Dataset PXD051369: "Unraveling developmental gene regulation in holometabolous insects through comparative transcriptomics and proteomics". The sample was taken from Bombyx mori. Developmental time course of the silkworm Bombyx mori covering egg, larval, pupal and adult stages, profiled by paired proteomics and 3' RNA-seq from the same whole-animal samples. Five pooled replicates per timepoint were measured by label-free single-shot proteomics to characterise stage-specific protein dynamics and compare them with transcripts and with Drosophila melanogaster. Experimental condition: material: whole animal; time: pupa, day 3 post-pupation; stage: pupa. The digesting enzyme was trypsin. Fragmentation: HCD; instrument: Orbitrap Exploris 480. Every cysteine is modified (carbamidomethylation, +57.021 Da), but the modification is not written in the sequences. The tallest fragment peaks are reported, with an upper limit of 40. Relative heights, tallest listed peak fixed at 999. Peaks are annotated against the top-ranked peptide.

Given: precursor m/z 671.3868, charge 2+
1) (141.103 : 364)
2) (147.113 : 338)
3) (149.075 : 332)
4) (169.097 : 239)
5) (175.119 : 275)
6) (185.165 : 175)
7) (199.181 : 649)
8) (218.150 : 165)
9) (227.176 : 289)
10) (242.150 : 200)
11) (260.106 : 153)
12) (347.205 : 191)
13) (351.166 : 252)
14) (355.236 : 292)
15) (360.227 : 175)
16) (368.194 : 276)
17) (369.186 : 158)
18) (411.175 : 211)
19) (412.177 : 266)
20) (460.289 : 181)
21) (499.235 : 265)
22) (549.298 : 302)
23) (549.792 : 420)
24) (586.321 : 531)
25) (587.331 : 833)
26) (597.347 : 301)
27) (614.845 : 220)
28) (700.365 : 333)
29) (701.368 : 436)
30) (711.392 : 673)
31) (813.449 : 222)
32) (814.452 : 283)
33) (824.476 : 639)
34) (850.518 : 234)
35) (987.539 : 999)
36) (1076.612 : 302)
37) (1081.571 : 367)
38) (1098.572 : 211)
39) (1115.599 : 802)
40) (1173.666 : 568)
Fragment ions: 175.12: y1 +R; 347.21: y3 +AT; 460.29: y4 +L; 597.35: y5 +H; 711.39: y6 +N; 824.48: y7 +I; 987.54: y8 +Y; 1115.60: y9 +Q; 614.85: y10(2+) +L; 227.18: b2 +IL; 355.24: b3 +Q; 1098.57: y9-NH3; 549.30: y9-H2O(2+); 549.79: y9-NH3(2+); 199.18: a2; 242.15: int(LQ)
Sequence: ILQYINHLATR
Reliability: high, 99%
Not ruled out: n/a
Modifications: none | Precursor mass error: +1.9 ppm | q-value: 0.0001 | Observed mass: 1340.759 Da | Residues whose order the peaks leave open: A9-T10